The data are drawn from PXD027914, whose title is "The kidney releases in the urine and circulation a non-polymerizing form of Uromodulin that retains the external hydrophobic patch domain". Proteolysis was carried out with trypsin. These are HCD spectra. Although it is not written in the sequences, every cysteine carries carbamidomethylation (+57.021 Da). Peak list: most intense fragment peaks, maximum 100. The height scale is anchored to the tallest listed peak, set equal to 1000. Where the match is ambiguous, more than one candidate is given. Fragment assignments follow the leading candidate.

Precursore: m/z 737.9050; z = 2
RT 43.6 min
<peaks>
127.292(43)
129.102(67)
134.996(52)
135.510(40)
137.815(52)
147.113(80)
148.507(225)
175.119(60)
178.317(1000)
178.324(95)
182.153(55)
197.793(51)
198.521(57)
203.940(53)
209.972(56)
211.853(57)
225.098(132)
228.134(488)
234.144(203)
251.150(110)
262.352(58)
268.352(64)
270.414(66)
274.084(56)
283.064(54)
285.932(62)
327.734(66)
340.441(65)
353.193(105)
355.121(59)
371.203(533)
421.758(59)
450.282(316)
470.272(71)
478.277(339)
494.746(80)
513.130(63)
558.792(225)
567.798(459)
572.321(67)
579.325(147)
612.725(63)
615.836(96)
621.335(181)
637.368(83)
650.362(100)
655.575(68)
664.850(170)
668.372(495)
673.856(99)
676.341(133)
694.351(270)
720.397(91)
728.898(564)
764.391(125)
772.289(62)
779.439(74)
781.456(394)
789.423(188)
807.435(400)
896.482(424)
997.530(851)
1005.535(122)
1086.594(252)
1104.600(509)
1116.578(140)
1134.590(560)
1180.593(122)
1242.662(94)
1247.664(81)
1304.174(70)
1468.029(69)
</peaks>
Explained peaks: 147.113 (y1) | 234.144 (y2) | 371.203 (y3) | 470.272 (y4) | 668.372 (y6) | 781.456 (y7) | 896.482 (y8) | 997.530 (y9) | 1134.590 (y10) | 567.798 (y10^2) | 1247.664 (y11) | 228.134 (b3) | 478.277 (b5) | 579.325 (b6) | 694.351 (b7) | 807.435 (b8) | 1005.535 (b10) | 1104.600 (b11) | 621.335 (b12^2) | 664.850 (b13^2) | 129.102 (y1-H2O) | 353.193 (y3-H2O) | 650.362 (y6-H2O) | 1116.578 (y10-H2O) | 558.792 (y10-H2O^2) | 676.341 (b7-H2O) | 789.423 (b8-H2O) | 1086.594 (b11-H2O) | 450.282 (a5) | 779.439 (a8) | 728.898 (precursor-H2O^2) | 225.098 (HS internal) | 251.150 (LH internal)
Peptide matches:
* GGLLHTDLPTVHSK (99%)
Elemental formula: C65H107N19O20 | Mass error: +1.0 ppm | Intensity explained: 71% | Bond coverage: 10 of 13 | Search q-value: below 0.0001 | Observed mass: 1473.795 Da